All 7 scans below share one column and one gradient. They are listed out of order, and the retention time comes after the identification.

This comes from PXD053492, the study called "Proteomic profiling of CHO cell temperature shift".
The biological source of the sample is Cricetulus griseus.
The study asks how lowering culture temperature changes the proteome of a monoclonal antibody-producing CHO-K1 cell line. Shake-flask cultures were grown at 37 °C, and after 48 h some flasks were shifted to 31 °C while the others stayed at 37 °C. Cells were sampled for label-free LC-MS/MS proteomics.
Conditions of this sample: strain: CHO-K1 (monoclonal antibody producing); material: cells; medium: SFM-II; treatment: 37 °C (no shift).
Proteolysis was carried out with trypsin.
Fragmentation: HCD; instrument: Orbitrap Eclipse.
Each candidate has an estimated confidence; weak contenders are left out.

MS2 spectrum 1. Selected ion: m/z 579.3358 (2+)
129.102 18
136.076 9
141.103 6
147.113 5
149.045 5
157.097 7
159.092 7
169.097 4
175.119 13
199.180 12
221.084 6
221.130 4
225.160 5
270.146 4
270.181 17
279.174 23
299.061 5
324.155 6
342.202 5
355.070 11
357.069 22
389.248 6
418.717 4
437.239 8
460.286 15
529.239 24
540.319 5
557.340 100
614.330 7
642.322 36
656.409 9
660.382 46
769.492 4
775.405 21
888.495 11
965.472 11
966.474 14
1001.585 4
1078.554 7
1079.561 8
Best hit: GVLLDPFAAVR - very strong
Interpreted peaks: 129.102 a2, 157.097 b2, 175.119 y1, 270.181 b3, 342.202 int. LLD, 660.382 y6, 775.405 y7, 888.495 y8, 1001.585 y9
Looks chimeric with: DYLHLPPEIVPATLR [z=3] - 389.248 y3, 460.286 y4, 529.239 b4, 557.340 y5, 642.322 b5, 656.409 y6, 769.492 y7, 965.472 b8, 1078.554 b9
RT: 106.0 min

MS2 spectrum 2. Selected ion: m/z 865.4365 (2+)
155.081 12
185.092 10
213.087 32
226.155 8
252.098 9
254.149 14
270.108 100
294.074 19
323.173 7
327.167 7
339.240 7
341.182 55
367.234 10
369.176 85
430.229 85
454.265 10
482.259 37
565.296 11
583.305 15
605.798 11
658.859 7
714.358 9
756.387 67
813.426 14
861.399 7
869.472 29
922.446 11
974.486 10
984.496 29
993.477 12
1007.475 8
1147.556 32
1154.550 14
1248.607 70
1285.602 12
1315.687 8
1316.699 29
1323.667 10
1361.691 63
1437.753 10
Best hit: DPGVITYDLPTQPGEK - very strong
Interpreted peaks: 155.081 int. PG, 185.092 a2, 213.087 b2, 252.098 b3-H2O, 254.149 int. PGV, 270.108 b3, 327.167 int. PTQ, 341.182 a4, 367.234 int. PGVI, 369.176 b4, 430.229 y4, 454.265 a5, 482.259 b5, 565.296 b6-H2O, 583.305 b6, 756.387 y7, 861.399 b8, 869.472 y8, 974.486 b9, 984.496 y9, 1147.556 y10, 1248.607 y11, 1361.691 y12
RT: 85.6 min

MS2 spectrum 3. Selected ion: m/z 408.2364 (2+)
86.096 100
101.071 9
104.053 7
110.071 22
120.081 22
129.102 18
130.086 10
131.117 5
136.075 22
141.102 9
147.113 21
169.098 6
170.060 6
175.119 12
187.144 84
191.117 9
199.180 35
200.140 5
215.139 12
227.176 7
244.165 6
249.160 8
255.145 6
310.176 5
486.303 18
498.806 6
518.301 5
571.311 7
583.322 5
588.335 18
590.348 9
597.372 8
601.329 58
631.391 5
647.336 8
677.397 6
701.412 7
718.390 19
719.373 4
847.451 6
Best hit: TLDTIPR - strong
Interpreted peaks: 86.096 imm. L/I, 175.119 y1, 187.144 a2, 215.139 b2, 255.145 y2-NH3, 486.303 y4, 583.322 y5-H2O, 601.329 y5
RT: 44.6 min

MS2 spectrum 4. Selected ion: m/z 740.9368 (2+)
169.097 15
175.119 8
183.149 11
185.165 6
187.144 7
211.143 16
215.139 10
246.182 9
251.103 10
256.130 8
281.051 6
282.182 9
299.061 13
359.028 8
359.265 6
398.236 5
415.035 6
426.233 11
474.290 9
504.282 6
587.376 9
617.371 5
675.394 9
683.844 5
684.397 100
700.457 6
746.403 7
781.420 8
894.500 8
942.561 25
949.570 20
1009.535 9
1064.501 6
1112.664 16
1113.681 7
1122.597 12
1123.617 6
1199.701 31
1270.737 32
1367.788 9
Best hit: IPASGINQILDLVK - very strong
Interpreted peaks: 169.097 int. PA, 183.149 a2, 211.143 b2, 246.182 y2, 256.130 int. PAS, 282.182 b3, 359.265 y3, 426.233 b5, 474.290 y4, 587.376 y5, 675.394 y13-H2O++, 684.397 y13++, 700.457 y6, 781.420 b8, 894.500 b9, 942.561 y8, 1112.664 y10, 1199.701 y11, 1270.737 y12, 1367.788 y13
RT: 116.3 min

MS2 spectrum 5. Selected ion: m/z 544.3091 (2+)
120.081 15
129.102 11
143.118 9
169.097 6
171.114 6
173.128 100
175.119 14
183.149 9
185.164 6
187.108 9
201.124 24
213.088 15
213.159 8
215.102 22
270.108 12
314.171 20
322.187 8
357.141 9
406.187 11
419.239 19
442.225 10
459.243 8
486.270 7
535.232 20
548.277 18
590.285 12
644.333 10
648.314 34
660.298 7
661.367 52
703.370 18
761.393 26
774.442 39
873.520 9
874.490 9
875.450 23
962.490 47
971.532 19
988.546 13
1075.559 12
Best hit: VDVLLEPFR - very strong
Interpreted peaks: 120.081 imm. F, 175.119 y1, 187.108 a2, 215.102 b2, 314.171 b3, 322.187 y2, 419.239 y3, 548.277 y4, 644.333 y5-NH3, 661.367 y5, 774.442 y6, 873.520 y7, 988.546 y8
RT: 95.4 min

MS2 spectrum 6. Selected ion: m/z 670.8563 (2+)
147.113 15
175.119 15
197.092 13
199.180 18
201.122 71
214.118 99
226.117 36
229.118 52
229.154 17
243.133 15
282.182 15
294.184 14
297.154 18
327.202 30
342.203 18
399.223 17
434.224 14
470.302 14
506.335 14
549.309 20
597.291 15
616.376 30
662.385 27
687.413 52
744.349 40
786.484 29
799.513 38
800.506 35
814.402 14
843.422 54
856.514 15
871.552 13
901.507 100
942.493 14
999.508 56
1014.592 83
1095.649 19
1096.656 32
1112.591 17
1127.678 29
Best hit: DLLGVVFYGTEK - very strong
Interpreted peaks: 147.113 y1, 201.122 a2, 229.118 b2, 342.203 b3, 399.223 b4, 434.224 y4, 597.291 y5, 744.349 y6, 843.422 y7, 942.493 y8, 999.508 y9, 1112.591 y10
RT: 118.0 min

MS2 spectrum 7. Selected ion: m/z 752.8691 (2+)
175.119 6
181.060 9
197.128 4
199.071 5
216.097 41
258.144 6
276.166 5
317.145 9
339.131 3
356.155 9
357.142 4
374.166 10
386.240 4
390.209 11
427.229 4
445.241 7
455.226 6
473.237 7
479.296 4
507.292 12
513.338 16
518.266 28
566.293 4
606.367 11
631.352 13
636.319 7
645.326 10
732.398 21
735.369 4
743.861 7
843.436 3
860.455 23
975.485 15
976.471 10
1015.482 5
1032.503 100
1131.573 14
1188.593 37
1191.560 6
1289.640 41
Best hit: SQTGVGDQTIQNTR - very strong
Interpreted peaks: 175.119 y1, 199.071 b2-NH3, 216.097 b2, 258.144 int. TGV, 276.166 y2, 317.145 b3, 356.155 b4-H2O, 357.142 b4-NH3, 374.166 b4, 390.209 y3, 445.241 a5, 455.226 b5-H2O, 473.237 b5, 518.266 y4, 566.293 y10++, 631.352 y5, 636.319 y12-H2O++, 645.326 y12++, 732.398 y6, 743.861 precursor-H2O++, 843.436 y7-NH3, 860.455 y7, 975.485 y8, 1015.482 y9-NH3, 1032.503 y9, 1131.573 y10, 1188.593 y11, 1289.640 y12
RT: 36.2 min